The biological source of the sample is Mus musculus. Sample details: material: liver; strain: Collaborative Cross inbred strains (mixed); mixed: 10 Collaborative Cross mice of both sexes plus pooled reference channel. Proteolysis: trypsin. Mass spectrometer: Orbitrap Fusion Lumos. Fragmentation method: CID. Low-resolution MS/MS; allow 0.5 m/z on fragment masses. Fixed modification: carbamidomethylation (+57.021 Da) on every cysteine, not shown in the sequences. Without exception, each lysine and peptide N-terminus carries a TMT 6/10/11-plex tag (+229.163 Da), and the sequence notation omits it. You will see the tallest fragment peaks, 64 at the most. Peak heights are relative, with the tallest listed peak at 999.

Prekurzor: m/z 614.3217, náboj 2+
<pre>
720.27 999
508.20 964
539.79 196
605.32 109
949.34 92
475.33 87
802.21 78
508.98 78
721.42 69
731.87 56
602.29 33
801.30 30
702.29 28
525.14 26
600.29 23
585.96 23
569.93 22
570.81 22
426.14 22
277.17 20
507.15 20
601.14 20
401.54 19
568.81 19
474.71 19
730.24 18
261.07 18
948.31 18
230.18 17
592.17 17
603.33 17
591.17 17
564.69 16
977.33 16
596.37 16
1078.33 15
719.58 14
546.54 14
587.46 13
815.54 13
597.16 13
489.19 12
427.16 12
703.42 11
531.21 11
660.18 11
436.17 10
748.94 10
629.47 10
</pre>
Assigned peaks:
y6 720.27
b2 508.20
y6+i 721.42
b4 702.29
b4+i 703.42
Assignment: YDPPFGFR
Conf.: leaning